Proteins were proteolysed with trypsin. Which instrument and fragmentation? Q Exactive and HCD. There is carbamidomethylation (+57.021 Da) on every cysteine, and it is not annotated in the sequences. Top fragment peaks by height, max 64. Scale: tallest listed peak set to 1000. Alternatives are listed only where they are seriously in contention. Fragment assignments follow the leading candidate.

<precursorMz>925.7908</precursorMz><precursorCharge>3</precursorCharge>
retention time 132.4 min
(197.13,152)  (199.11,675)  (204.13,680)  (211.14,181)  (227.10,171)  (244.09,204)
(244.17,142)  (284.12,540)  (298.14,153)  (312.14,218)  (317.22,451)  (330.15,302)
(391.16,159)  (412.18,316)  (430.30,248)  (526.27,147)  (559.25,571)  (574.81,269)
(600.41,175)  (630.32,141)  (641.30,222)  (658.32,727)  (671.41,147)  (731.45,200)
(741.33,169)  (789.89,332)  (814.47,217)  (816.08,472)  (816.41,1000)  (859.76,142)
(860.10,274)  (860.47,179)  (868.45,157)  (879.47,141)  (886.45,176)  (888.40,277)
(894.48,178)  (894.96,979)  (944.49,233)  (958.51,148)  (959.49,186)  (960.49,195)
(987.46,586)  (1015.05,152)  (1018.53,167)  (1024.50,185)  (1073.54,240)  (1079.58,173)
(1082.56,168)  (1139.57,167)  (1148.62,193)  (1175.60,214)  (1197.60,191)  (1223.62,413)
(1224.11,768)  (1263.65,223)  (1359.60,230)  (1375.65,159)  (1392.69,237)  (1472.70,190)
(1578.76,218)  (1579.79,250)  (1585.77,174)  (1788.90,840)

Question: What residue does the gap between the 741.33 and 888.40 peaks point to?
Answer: The spacing comes out at 147.07. That corresponds to phenylalanine (F), residue mass 147.07.

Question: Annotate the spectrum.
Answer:
204.13 y2 +GK
317.22 y3 +L
430.30 y4 +L
600.41 y6 +GL
731.45 y7 +M
1148.62 y10 +CKE
574.81 y10(2+)
1263.65 y11 +D
1392.69 y12 +E
1578.76 y13 +W
789.89 y13(2+)
1788.90 y15 +PI
894.96 y15(2+)
944.49 y16(2+) +V
1139.57 y19(2+) +DQF
1223.62 y21(2+) +PA
816.08 y21(3+)
859.76 y22(3+) +M
199.11 b2 +TP
330.15 b3 +M
741.33 b7
888.40 b8 +F
987.46 b9 +V
1197.60 b11 +PI
1375.65 y12-NH3
886.45 y15-NH3(2+)
1073.54 y18-NH3(2+)
312.14 b3-H2O
197.13 internal VP
211.14 internal PI
244.09 internal DQ
284.12 internal PAD
391.16 internal DQF
412.18 internal PADQ
526.27 internal PIWE
559.25 internal PADQF
641.30 internal PIWED
658.32 internal PADQFV
816.41 y21(3+) 13C
860.10 y22(3+) 13C
1224.11 y21(2+) 13C

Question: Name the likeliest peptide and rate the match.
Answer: TPMPADQFVPIWEDCKEMGLLLGK - 0.99